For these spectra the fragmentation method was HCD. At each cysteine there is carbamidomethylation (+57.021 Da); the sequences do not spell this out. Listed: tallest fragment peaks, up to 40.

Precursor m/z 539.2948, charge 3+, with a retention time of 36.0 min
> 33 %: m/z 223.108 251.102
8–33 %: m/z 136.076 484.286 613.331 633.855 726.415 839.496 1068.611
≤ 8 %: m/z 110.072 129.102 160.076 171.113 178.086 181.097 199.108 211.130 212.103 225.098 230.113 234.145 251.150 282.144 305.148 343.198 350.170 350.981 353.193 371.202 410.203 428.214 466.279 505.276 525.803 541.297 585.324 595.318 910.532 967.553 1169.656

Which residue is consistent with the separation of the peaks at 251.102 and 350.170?
The distance between the peaks is 99.068, which fits the residue mass of valine (V), 99.068.

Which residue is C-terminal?
That is lysine (K).

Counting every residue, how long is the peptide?
The peptide is 15 residues long.

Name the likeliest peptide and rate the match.
SYVPTTGAIIEIHSK
Confidence in the match: 99%

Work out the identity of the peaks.
mz,ion
110.072,imm. H
129.102,y1-H2O
136.076,imm. Y
171.113,internal-PT-CO
181.097,internal-PT-H2O
199.108,internal-PT
212.103,internal-TGA-H2O
223.108,a2
225.098,internal-HS
230.113,internal-TGA
234.145,y2
251.102,b2
251.150,internal-IH
343.198,internal-TGAI
350.170,b3
353.193,y3-H2O
371.202,y3
428.214,internal-PTTGA
466.279,y4-H2O
484.286,y4
525.803,y10-H2O++
541.297,internal-PTTGAI
585.324,y11++
595.318,y5-H2O
613.331,y5
633.855,y12++
726.415,y6
839.496,y7
910.532,y8
967.553,y9
1068.611,y10
1169.656,y11

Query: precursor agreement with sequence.
Since the calculated m/z is 539.2945, the error works out to +0.5 ppm.